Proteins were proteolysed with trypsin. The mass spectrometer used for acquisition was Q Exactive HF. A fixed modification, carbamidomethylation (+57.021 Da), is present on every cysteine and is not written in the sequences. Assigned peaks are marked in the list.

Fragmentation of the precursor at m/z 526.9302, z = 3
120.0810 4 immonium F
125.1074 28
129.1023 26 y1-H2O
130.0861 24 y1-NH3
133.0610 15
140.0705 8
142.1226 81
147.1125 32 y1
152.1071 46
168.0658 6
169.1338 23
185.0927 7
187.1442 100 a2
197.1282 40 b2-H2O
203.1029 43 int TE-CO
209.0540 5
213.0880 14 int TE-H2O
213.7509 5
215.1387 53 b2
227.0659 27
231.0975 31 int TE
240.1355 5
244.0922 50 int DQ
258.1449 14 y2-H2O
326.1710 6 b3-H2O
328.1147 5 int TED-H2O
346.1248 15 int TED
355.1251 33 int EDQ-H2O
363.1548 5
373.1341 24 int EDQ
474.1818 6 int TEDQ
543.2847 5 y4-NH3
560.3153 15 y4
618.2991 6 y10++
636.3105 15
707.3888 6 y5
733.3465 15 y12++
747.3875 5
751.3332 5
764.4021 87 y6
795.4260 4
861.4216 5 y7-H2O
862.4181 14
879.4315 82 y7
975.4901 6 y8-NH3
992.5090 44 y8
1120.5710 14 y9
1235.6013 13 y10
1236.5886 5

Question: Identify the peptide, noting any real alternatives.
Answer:
* LTEDQLDGFRQEK	0.99

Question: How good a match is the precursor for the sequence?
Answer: Taking 526.9301 as the calculated m/z, the error equals +0.1 ppm.